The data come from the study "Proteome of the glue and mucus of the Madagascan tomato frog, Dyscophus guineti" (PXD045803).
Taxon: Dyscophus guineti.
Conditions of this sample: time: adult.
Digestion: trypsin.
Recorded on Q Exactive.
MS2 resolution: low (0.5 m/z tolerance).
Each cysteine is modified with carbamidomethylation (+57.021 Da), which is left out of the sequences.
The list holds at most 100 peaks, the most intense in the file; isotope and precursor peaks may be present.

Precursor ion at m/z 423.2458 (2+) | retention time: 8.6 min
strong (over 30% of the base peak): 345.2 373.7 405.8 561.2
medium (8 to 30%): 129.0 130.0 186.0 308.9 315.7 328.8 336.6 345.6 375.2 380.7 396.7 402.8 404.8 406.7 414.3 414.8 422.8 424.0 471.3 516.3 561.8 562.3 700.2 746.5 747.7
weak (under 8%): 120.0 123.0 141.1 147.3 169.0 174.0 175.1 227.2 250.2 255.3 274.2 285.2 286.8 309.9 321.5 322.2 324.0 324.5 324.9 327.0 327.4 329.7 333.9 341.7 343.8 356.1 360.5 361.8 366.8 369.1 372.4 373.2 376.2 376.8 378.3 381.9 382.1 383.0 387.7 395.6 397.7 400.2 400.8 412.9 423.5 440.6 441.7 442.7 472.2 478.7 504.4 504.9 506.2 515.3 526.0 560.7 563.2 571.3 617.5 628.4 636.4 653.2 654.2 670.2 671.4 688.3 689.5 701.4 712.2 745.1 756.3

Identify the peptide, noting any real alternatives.
VGKGETVR - confident, 99%

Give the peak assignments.
y5 = 561.2, y7^2+ = 373.7, y6^2+ = 345.2, a2 = 129.0, y3 = 375.2, b5 = 471.3, y7 = 746.5, precursor-H2O^2+ = 414.3, y1 = 175.1, b5 isotope = 472.2, y4 = 504.4, b3 = 285.2, y3 isotope = 376.2

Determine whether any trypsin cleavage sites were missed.
Missed after K3; count 1.

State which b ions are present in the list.
b3 and b5.

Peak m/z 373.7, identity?
The annotation at m/z 373.7 is y7^2+, which stands for the last 7 residues (GKGETVR), charge 2+.